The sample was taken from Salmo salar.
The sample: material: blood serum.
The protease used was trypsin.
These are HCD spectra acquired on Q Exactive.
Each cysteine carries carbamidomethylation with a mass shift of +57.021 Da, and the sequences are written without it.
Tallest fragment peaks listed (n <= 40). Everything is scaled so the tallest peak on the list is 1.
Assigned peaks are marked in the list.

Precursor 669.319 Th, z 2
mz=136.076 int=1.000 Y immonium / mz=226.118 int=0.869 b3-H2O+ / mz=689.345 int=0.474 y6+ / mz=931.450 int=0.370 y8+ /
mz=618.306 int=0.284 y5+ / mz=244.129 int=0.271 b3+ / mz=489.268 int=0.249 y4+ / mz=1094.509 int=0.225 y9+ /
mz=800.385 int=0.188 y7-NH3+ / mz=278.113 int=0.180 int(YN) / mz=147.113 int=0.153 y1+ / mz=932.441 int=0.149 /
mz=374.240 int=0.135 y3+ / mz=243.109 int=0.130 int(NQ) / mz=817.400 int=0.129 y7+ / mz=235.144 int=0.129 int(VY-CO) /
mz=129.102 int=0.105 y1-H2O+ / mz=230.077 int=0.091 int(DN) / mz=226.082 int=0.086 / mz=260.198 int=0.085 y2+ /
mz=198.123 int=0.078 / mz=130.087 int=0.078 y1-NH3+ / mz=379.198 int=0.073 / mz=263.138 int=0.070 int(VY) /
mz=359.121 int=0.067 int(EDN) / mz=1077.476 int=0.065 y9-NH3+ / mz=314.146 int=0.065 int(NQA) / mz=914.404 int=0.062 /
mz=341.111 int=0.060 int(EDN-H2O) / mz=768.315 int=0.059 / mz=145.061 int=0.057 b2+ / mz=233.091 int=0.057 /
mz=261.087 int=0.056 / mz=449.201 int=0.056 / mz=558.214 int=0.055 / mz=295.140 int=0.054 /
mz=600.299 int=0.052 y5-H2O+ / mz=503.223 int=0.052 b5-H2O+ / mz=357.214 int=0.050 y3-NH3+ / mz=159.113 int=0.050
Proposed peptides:
1. GSVYNQAEDNIK: 0.99
PTMs: none; Calculated monoisotopic mass: 1336.6259 Da; Explained intensity: 87%; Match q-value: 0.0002; Species: Salmo salar; Observed mass: 1336.623 Da